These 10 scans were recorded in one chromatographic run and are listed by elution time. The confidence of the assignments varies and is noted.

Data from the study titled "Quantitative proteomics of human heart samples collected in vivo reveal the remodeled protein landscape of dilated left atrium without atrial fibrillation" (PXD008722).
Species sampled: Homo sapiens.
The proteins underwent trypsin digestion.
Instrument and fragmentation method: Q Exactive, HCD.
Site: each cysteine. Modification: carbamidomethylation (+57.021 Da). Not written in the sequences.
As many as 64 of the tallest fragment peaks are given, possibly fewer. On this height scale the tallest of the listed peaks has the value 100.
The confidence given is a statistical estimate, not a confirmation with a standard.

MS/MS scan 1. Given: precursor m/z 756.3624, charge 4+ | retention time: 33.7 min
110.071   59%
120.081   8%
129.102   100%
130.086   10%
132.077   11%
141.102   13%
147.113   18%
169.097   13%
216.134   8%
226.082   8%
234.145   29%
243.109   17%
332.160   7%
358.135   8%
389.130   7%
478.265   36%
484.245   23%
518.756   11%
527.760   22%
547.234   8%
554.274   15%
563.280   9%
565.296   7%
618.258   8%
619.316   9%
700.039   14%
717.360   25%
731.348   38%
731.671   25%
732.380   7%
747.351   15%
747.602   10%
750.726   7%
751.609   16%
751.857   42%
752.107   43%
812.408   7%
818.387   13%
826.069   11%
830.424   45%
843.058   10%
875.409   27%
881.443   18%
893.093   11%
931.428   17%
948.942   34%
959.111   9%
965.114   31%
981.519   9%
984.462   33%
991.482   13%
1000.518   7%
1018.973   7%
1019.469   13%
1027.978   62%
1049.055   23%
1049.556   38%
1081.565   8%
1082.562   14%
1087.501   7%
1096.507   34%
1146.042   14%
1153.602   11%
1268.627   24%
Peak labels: 147.113: y(1) +K, 234.145: y(2) +S, 478.265: y(4) +PF, 565.296: y(5) +S, 991.482: y(9), 717.360: y(13)++, 818.387: y(15)++ +SD, 875.409: y(16)++ +N, 948.942: y(17)++ +F, 984.462: y(18)++ +A, 1027.978: y(19)++ +S, 1096.507: y(20)++ +H, 1146.042: y(21)++ +V, 893.093: y(25)+++, 931.428: y(26)+++ +D, 965.114: y(27)+++ +T, 547.234: b(5), 830.424: b(8) +AIV, 484.245: b(9)++ +H, 527.760: b(10)++ +S, 563.280: b(11)++ +A, 959.111: b(27)+++, 129.102: y(1)-H2O, 130.086: y(1)-NH3, 216.134: y(2)-H2O, 1018.973: y(19)-H2O++, 1019.469: y(19)-NH3++, 1087.501: y(20)-H2O++, 812.408: b(8)-H2O, 518.756: b(10)-H2O++, 554.274: b(11)-H2O++, 751.609: prec-H2O++++, 751.857: prec-NH3++++, 141.102: int AP-CO, 169.097: int AP, 243.109: int QN, 332.160: int SPF, 389.130: int DSDA, 110.071: immonium H, 120.081: immonium F, 752.107: prec-NH3++++ isotope
Top hit: KTDSDAIVHSAFNSDTNRAPQNSSPFSK at M+1 - 99%
Calculated mass: 3020.4224 Da | Protein match: Protein phosphatase 1 regulatory subunit 3A (PPP1R3A, Q16821)

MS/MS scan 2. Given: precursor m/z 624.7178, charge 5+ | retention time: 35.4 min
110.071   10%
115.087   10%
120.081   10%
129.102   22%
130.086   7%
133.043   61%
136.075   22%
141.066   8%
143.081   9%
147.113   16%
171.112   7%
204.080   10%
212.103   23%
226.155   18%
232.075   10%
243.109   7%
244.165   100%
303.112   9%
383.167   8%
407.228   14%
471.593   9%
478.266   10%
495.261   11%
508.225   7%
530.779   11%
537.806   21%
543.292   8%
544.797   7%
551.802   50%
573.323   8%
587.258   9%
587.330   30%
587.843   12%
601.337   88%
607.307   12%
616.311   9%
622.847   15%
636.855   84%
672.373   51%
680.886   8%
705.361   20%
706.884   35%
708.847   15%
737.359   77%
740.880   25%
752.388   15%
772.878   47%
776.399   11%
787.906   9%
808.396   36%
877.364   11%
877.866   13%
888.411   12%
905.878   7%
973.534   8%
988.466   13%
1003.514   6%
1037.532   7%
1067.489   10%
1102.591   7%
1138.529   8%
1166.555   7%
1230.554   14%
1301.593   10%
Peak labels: 147.113: y(1) +K, 244.165: y(2) +P, 407.228: y(3) +Y, 478.266: y(4) +A, 607.307: y(5) +E, 1037.532: y(9), 616.311: y(11)++ +GH, 708.847: y(13)++ +GQ, 737.359: y(14)++ +G, 772.878: y(15)++ +A, 808.396: y(16)++ +A, 888.411: y(17)++ +C, 495.261: b(9)++, 1102.591: b(10) +L, 551.802: b(10)++, 601.337: b(11)++ +V, 636.855: b(12)++ +A, 672.373: b(13)++ +A, 752.388: b(14)++ +C, 787.906: b(15)++ +A, 129.102: y(1)-H2O, 130.086: y(1)-NH3, 226.155: y(2)-H2O, 973.534: y(9)-CH4SO, 705.361: y(14)-CH4SO++, 740.880: y(15)-CH4SO++, 776.399: y(16)-CH4SO++, 1166.555: y(23)-H2O++, 543.292: b(10)-NH3++, 115.087: int AA-CO, 143.081: int AA, 171.112: int GL, 204.080: int AC-CO, 232.075: int AC, 243.109: int GGQ, 303.112: int AAC, 110.071: immonium H, 133.043: immonium C(cam), 136.075: immonium Y
Top hit: LRKEGGQYGLVAACAAGGQGHAM[Oxidation]IVEAYPK at M+1 - 99%
Calculated mass: 3117.5488 Da | Protein match: Trifunctional enzyme subunit beta, mitochondrial (HADHB, P55084)

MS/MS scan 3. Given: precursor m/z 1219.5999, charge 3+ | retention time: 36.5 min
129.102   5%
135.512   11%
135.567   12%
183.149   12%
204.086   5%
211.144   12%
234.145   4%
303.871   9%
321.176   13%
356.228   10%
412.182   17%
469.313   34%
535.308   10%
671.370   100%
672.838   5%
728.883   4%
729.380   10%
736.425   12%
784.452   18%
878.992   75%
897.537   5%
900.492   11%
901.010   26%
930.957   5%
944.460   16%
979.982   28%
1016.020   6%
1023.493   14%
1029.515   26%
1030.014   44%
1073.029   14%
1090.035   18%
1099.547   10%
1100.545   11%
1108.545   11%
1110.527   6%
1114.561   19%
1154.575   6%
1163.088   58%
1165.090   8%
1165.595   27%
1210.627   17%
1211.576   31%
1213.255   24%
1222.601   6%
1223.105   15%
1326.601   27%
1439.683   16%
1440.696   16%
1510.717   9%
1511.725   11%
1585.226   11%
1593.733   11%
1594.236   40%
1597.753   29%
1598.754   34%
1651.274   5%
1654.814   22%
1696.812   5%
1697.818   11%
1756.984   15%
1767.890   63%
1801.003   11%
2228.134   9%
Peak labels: 234.145: y(2) +SK, 321.176: y(3) +S, 535.308: y(5) +TL, 1023.493: y(10), 1110.527: y(11) +S, 1211.576: y(12) +T, 1326.601: y(13) +D, 1439.683: y(14) +L, 1510.717: y(15) +A, 1597.753: y(16) +S, 1696.812: y(17) +V, 1593.733: y(31)++, 356.228: b(3) +KQV, 469.313: b(4) +L, 728.883: b(13)++, 944.460: b(17)++, 979.982: b(18)++ +A, 1029.515: b(19)++ +V, 1073.029: b(20)++ +S, 1108.545: b(21)++ +A, 1165.090: b(22)++ +L, 1222.601: b(23)++ +D, 129.102: y(1)-H2O, 1585.226: y(31)-NH3++, 1099.547: b(21)-H2O++, 1213.255: prec-NH3+++, 729.380: b(13)++ isotope, 1030.014: b(19)++ isotope, 1165.595: b(22)++ isotope, 1223.105: b(23)++ isotope, 1440.696: y(14) isotope, 1511.725: y(15) isotope, 1594.236: y(31)++ isotope, 1598.754: y(16) isotope, 1697.818: y(17) isotope
Top hit: KQVLPHSAEESHLSSQEAVSALDTSSGNTETLSSK at M+2 - 90%
Calculated mass: 3653.7657 Da | Protein match: Cardiomyopathy-associated protein 5 (CMYA5, Q8N3K9)

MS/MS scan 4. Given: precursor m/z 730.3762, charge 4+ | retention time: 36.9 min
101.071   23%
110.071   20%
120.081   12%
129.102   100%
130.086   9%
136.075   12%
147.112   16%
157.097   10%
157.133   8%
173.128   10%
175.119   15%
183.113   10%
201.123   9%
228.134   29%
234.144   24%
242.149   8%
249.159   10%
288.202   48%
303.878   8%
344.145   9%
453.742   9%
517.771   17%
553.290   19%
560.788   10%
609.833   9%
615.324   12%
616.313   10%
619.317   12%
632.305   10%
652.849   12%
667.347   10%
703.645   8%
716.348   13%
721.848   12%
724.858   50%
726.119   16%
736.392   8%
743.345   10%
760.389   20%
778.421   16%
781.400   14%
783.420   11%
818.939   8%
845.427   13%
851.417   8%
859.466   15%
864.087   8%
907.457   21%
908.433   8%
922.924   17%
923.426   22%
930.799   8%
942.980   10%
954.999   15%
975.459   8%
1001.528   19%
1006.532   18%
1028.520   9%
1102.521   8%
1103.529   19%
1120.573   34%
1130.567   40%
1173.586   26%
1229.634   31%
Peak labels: 147.112: y(1) +K, 234.144: y(2) +S, 1001.528: y(9), 1130.567: y(10) +E, 1229.634: y(11) +V, 615.324: y(11)++, 907.457: y(16)++, 942.980: y(17)++ +A, 930.799: y(25)+++, 778.421: b(7), 453.742: b(8)++ +Q, 517.771: b(9)++ +Q, 553.290: b(10)++ +A, 609.833: b(11)++ +L, 667.347: b(12)++ +D, 724.858: b(13)++ +D, 781.400: b(14)++ +L, 845.427: b(15)++ +Q, 129.102: y(1)-H2O, 130.086: y(1)-NH3, 183.113: b(2)-NH3, 716.348: b(13)-NH3++, 726.119: prec-NH3++++, 344.145: int LDD, 101.071: immonium Q, 110.071: immonium H
Top hit: KALQEAHQQALDDLQVEED[Dehydrated]KVNSLSK - 60%; alternatively KALQEAHQQALDDLQVEEDKVNS[Dehydrated]LSK - 15%; alternatively KALQEAHQQALDDLQVEE[Dehydrated]DKVNSLSK - 10%; alternatively other - 15%
Positional isomers that this scan does not fully resolve.
Protein match: Myosin-6 (MYH6, P13533)

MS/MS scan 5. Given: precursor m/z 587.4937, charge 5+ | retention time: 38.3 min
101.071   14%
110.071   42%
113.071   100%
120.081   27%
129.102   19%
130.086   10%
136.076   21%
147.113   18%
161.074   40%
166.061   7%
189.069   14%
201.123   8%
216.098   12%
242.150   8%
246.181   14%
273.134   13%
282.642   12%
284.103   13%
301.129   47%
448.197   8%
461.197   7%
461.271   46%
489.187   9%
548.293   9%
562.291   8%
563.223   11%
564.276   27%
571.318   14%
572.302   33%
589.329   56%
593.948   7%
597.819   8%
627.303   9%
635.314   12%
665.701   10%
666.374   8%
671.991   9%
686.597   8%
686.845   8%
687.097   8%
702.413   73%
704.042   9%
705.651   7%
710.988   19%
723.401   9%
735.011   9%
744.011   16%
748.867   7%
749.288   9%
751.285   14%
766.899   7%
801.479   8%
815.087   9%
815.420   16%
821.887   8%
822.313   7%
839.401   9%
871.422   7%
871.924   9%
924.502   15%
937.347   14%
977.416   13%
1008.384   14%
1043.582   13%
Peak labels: 147.113: y(1) +K, 246.181: y(2) +V, 461.271: y(4) +SQ, 589.329: y(5) +Q, 702.413: y(6) +L, 801.479: y(7) +V, 1043.582: y(10) +GNA, 723.401: y(13)++ +HHK, 665.701: y(18)+++, 704.042: y(19)+++ +D, 815.087: y(22)+++ +FDA, 189.069: b(2) +GM, 489.187: b(4) +YH, 751.285: b(6) +FD, 937.347: b(8) +AD, 1008.384: b(9) +A, 710.988: b(19)+++, 744.011: b(20)+++ +V, 129.102: y(1)-H2O, 130.086: y(1)-NH3, 571.318: y(5)-H2O, 572.302: y(5)-NH3, 161.074: a(2), 461.197: a(4), 216.098: int QS, 242.150: int LQ, 273.134: int YH-CO, 301.129: int YH, 448.197: int YHF, 563.223: int YHFD, 101.071: immonium Q, 110.071: immonium H, 120.081: immonium F, 136.076: immonium Y, 815.420: y(22)+++ isotope
Top hit: GMYHFDADAVEHLHHKGNAVLQSQVK at M+2 - 99%
Calculated mass: 2930.4246 Da | Protein match: Nebulette (NEBL, O76041)

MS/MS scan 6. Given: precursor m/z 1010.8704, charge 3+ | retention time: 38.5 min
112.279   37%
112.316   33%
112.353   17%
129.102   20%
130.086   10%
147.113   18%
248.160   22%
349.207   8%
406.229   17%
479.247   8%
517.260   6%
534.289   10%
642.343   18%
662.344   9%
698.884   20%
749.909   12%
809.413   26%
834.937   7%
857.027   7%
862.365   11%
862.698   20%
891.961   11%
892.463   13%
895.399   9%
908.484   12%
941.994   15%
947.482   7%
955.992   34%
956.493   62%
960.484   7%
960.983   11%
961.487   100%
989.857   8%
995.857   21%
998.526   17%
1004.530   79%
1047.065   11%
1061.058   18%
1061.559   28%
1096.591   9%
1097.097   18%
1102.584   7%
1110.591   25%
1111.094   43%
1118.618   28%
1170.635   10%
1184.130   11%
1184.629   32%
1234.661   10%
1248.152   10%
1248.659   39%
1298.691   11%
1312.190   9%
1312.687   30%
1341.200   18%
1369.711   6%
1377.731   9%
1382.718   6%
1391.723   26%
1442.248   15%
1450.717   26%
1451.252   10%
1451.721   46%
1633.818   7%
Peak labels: 147.113: y(1) +K, 248.160: y(2) +T, 349.207: y(3) +T, 406.229: y(4) +G, 534.289: y(5) +Q, 662.344: y(6) +Q, 809.413: y(7) +F, 908.484: y(8) +V, 1118.618: y(10) +PI, 479.247: b(9)++, 642.343: b(12)++ +NLV, 698.884: b(13)++ +I, 834.937: b(16)++ +TGN, 891.961: b(17)++ +N, 955.992: b(18)++ +Q, 1061.058: b(20)++ +PI, 1110.591: b(21)++ +V, 1184.130: b(22)++ +F, 1248.152: b(23)++ +Q, 1312.190: b(24)++ +Q, 129.102: y(1)-H2O, 130.086: y(1)-NH3, 517.260: y(5)-NH3, 947.482: b(18)-NH3++, 1382.718: b(26)-NH3++, 892.463: b(17)++ isotope, 956.493: b(18)++ isotope, 1061.559: b(20)++ isotope, 1111.094: b(21)++ isotope, 1184.629: b(22)++ isotope, 1248.659: b(23)++ isotope, 1312.687: b(24)++ isotope
Top hit: STVGGRRNENLVITGNNQPIVFQQGTTK at M+2 - 99%
Calculated mass: 3027.5850 Da | Protein match: Beta-sarcoglycan (SGCB, Q16585)

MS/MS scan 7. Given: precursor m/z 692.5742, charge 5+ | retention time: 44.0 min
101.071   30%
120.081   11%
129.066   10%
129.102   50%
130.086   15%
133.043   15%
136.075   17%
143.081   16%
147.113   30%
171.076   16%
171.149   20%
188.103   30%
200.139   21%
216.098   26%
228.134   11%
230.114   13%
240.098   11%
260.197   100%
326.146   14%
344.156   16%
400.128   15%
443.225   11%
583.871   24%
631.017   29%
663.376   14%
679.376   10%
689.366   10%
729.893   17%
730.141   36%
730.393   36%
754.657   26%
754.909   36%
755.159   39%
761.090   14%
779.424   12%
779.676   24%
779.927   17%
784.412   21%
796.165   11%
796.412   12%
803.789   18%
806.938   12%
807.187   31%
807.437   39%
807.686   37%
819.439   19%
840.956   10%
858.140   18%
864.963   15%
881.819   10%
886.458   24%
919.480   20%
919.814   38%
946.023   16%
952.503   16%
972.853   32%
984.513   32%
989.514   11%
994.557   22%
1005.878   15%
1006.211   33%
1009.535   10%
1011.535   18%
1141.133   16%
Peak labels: 147.113: y(1) +K, 260.197: y(2) +L, 583.871: y(10)++, 946.023: y(16)++, 631.017: y(16)+++, 994.557: y(17)++ +P, 663.376: y(17)+++, 1141.133: y(20)++ +GVH, 761.090: y(20)+++, 803.789: y(21)+++ +K, 858.140: y(22)+++ +Y, 881.819: y(23)+++ +A, 972.853: y(26)+++ +SDA, 1005.878: y(27)+++ +V, 216.098: b(2) +NT, 344.156: b(3) +Q, 443.225: b(4) +V, 129.102: y(1)-H2O, 130.086: y(1)-NH3, 326.146: b(3)-H2O, 188.103: a(2), 101.071: immonium Q, 136.075: immonium Y, 1006.211: y(27)+++ isotope
Top hit: NTQVVSDAAYKGVHPHIVEMDRRPGIIVDLK at M+1 - 90%
Calculated mass: 3456.8300 Da | Protein match: Nebulette (NEBL, O76041)

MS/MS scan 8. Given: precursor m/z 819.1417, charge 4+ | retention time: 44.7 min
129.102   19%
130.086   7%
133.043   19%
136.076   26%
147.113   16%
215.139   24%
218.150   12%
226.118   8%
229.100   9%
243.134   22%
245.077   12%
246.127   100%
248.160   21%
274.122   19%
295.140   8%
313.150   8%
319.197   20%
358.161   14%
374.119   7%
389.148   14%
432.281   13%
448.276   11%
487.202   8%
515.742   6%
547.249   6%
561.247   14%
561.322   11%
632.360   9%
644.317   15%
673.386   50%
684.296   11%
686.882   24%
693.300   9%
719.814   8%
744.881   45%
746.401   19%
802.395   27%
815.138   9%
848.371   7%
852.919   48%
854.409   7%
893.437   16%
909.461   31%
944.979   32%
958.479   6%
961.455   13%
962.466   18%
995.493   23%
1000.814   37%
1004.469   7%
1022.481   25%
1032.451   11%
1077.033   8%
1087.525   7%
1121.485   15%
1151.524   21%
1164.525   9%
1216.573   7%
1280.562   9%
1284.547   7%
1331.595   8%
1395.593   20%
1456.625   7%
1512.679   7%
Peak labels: 147.113: y(1) +K, 248.160: y(2) +T, 448.276: y(4) +SI, 673.386: y(6) +PQ, 744.881: y(13)++, 802.395: y(14)++ +N[Deamidated], 852.919: y(15)++ +T, 909.461: y(16)++ +L, 944.979: y(17)++ +A, 995.493: y(18)++ +T, 1077.033: y(19)++ +Y, 962.466: y(25)+++, 1000.814: y(26)+++ +D, 274.122: b(2) +CI, 389.148: b(3) +D, 644.317: b(5) +VR, 961.455: b(8) +PGY, 1121.485: b(9) +C, 561.247: b(9)++, 1284.547: b(10) +Y, 693.300: b(11)++ +T, 1456.625: b(12) +A, 129.102: y(1)-H2O, 130.086: y(1)-NH3, 684.296: b(11)-H2O++, 719.814: b(12)-H2O++, 133.043: a(1), 246.127: a(2), 215.139: int LT, 226.118: int PQ, 295.140: int PQS-H2O, 313.150: int PQS, 136.076: immonium Y
Top hit: CIDVRPGYCYTALTN[Deamidated]GRCSNQLPQSITK - 95%
Calculated mass: 3272.5377 Da | Protein match: Fibrillin-1 (FBN1, P35555)

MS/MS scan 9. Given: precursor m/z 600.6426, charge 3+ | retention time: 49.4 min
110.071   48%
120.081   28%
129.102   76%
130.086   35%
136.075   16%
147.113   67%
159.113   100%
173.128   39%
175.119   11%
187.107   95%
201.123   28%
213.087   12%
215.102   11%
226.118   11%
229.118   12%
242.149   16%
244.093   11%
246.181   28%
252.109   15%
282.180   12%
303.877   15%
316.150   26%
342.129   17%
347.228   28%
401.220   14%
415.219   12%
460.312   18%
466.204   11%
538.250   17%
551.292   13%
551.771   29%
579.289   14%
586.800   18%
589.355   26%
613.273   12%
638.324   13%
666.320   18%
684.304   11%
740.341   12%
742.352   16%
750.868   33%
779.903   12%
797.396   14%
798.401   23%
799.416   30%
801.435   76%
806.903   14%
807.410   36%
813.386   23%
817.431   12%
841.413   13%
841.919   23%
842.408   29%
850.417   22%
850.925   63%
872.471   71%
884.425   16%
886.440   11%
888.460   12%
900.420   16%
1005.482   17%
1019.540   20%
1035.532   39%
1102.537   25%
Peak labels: 147.113: y(1) +K, 246.181: y(2) +V, 347.228: y(3) +T, 460.312: y(4) +L, 589.355: y(5) +E, 801.435: y(7) +PD, 401.220: y(7)++, 872.471: y(8) +A, 1019.540: y(9) +F, 586.800: y(10)++ +H[Oxidation], 750.868: y(13)++ +DVN, 807.410: y(14)++ +L, 850.925: y(15)++ +S, 187.107: b(2) +VS, 415.219: b(4) +LD, 129.102: y(1)-H2O, 130.086: y(1)-NH3, 742.352: y(13)-NH3++, 798.401: y(14)-H2O++, 841.919: y(15)-H2O++, 842.408: y(15)-NH3++, 282.180: b(3)-H2O, 159.113: a(2), 173.128: int SL-CO, 201.123: int SL, 213.087: int PD, 215.102: int DV, 229.118: int LD, 316.150: int SLD, 342.129: int PDE, 110.071: immonium H, 120.081: immonium F
Top hit: VSLDVNH[Oxidation]FAPDELTVK - 70%; alternatively other - 30%

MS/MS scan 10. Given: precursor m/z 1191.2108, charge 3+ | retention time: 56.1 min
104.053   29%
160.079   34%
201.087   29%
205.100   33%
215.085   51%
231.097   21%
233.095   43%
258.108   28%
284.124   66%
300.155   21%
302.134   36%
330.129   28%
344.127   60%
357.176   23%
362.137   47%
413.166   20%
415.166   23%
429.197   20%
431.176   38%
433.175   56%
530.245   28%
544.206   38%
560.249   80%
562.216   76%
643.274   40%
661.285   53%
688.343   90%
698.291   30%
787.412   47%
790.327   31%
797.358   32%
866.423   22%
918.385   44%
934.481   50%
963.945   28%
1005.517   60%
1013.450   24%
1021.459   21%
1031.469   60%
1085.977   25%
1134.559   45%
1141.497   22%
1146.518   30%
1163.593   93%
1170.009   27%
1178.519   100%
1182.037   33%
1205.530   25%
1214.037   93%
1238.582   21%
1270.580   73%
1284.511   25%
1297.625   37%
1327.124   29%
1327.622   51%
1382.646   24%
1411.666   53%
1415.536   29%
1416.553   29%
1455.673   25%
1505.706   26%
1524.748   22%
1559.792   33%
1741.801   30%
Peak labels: 560.249: y(5), 688.343: y(6) +K, 787.412: y(7) +V, 934.481: y(8) +F, 1005.517: y(9) +A, 1134.559: y(10) +E, 1297.625: y(11) +Y, 1411.666: y(12) +N, 1524.748: y(13) +I, 1741.801: y(15) +GC, 963.945: y(17)++ +AN, 1021.459: y(18)++ +D, 1085.977: y(19)++ +E, 1178.519: y(21)++ +GQ, 1214.037: y(22)++ +A, 1270.580: y(23)++ +L, 1327.124: y(24)++ +L, 1455.673: y(26)++ +EQ, 233.095: b(2) +MT, 362.137: b(3) +E, 433.175: b(4) +A, 562.216: b(5) +E, 661.285: b(6) +V, 790.327: b(7) +E, 918.385: b(8) +Q, 1031.469: b(9) +L, 1141.497: y(20)-NH3++, 1146.518: y(21)-CH4SO++, 1170.009: y(21)-NH3++, 1182.037: y(22)-CH4SO++, 1205.530: y(22)-NH3++, 1238.582: y(23)-CH4SO++, 215.085: b(2)-H2O, 344.127: b(3)-H2O, 415.166: b(4)-H2O, 544.206: b(5)-H2O, 643.274: b(6)-H2O, 1013.450: b(9)-H2O, 205.100: a(2), 201.087: int EA, 231.097: int TE, 258.108: int EQ, 284.124: int TEA-H2O, 300.155: int AEV, 302.134: int TEA, 330.129: int EAE, 357.176: int VEQ, 429.197: int EAEV, 431.176: int TEAE, 104.053: immonium M, 1327.622: y(24)++ isotope
Top hit: MTEAEVEQLLAGQEDANGCINYEAFVKHIM[Oxidation]SG at M+1 - 95%
Calculated mass: 3569.6113 Da | Protein match: Myosin light chain 4 (MYL4, P12829)